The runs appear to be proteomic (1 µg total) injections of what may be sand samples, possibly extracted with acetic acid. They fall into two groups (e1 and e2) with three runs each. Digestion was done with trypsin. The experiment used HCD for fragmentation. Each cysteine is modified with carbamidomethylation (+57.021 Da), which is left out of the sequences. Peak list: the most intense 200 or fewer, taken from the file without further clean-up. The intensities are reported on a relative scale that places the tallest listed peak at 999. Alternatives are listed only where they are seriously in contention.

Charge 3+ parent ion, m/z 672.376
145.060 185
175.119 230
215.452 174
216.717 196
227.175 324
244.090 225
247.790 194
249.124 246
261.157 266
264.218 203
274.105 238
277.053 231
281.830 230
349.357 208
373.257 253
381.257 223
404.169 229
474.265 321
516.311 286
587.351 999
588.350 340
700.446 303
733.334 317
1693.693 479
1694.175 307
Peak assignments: 175.119 -> y1, 516.311 -> y4, 587.351 -> y5, 227.175 -> b2, 588.350 -> y5 13C
Ranking:
- ILALLESTDMDLLAEVLR, 90%
Mods: none
Formula: C89H155N21O29S
Calculated monoisotopic mass: 2014.1020 Da
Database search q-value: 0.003
Neutral mass: 2014.106 Da
Order not shown by the fragments: A3-L13, E15-L17